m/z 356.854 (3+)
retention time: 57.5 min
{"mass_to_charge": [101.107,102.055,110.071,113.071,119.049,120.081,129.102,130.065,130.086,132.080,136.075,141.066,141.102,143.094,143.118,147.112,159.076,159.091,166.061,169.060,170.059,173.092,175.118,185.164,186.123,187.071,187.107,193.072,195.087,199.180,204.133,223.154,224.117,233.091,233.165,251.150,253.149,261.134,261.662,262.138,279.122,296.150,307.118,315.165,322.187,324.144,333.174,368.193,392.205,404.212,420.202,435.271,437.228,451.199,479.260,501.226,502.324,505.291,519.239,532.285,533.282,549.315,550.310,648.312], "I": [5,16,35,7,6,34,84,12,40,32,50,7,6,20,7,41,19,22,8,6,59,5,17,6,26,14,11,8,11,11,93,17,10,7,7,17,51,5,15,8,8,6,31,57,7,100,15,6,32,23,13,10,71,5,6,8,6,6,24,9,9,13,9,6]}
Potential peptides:
  WHIIDAEGK (0.99)
Mods: none
Formula: C49H73N13O14
Calculated monoisotopic mass: 1067.5400 Da
Share of listed intensity explained: 57%
Bond coverage: 7 of 8
Neutral mass: 1067.540 Da
Peaks accounted for: K immonium 101.107, E immonium 102.055, H immonium 110.071, y1-H2O 129.102, y1-NH3 130.086, y1 147.112, int(DA-CO) 159.076, W immonium 159.091, y2-H2O 186.123, int(DA) 187.071, y2-NH3 187.107, y2 204.133, int(HI-CO) 223.154, int(HI) 251.150, a2 296.150, y3-H2O 315.165, b2 324.144, y3 333.174, y4 404.212, b3 437.228, int(HIID) 479.260, y5-H2O 501.226, y5 519.239, b4 550.310

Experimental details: Proteolytic enzyme: trypsin. For these measurements the instrument was Q Exactive and fragmentation was done by HCD.